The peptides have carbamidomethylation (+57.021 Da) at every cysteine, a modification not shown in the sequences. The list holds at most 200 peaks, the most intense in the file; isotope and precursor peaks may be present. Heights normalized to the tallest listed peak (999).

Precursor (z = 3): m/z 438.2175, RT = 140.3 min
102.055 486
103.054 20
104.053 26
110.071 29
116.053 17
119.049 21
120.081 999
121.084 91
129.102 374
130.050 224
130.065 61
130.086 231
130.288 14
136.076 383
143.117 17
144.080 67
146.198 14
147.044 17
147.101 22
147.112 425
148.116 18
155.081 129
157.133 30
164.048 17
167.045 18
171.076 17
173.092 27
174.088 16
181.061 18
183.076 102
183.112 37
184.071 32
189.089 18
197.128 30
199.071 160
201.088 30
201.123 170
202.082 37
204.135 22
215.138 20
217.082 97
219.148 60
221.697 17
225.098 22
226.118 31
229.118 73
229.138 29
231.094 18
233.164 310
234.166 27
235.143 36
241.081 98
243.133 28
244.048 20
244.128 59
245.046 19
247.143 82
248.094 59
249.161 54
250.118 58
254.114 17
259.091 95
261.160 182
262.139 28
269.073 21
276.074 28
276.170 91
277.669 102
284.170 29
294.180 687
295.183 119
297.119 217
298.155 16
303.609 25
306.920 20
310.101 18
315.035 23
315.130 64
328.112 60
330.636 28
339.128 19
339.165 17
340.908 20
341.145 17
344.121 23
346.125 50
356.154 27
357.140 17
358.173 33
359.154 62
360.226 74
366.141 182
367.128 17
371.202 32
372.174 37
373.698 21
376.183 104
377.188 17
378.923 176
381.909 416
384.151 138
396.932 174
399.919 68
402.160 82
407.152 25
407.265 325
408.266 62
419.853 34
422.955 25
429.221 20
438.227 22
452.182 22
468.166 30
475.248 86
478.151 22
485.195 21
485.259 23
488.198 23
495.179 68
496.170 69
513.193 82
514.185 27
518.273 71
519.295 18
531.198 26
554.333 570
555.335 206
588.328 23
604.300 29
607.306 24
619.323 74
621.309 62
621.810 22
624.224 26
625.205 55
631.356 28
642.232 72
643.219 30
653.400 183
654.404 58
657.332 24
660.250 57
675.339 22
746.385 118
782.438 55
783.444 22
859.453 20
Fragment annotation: a1 (102.055), imm(F) (120.081), imm(F) iso1 (121.084), y1-H2O (129.102), y1-NH3 (130.086), y1 (147.112), y1 iso1 (148.116), a2 (173.092), int(NS-CO) (174.088), b2-H2O (183.076), int(NS-H2O) (184.071), int(SE-CO) (189.089), int(SE-H2O) (199.071), b2 (201.088), int(EV-CO) (201.123), int(NS) (202.082), y3++ (204.135), int(SE) (217.082), int(VF-CO) (219.148), int(EV) (229.118), int(FL-CO) (233.164), int(FL-CO) iso1 (234.166), int(EE-H2O) (241.081), int(VF) (247.143), int(EE) (259.091), int(FL) (261.160), y2-H2O (276.170), y4++ (277.669), y2 (294.180), y2 iso1 (295.183), b3-H2O (297.119), b3 (315.130), int(SEE-H2O) (328.112), int(SEE) (346.125), int(EVF-H2O) (358.173), int(VFL) (360.226), int(EVF) (376.183), int(EVF) iso1 (377.188), b4-H2O (384.151), b4 (402.160), y3 (407.265), y3 iso1 (408.266), b5-H2O (513.193), b5 (531.198), y4 (554.333), y4 iso1 (555.335), b6-H2O (642.232), b6-NH3 (643.219), y5 (653.400), y5 iso1 (654.404), b6 (660.250), y6 (782.438), y6 iso1 (783.444)
Suggested sequence: EANSEEVFLFK (99%)
PTMs: none
Molecular formula: C60H89N13O20
Monoisotopic mass: 1311.6347 Da
Backbone bonds with an ion: 9 of 10
Protein's organism: Homo sapiens
Residues whose order the peaks leave open: E1-A2

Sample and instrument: The origin of the sample is Homo sapiens. Experimental condition: material: colorectal tissue, microdissected cells (FFPE); clinical group: normal mucosa. The peptides result from digestion with trypsin. Fragmented by HCD.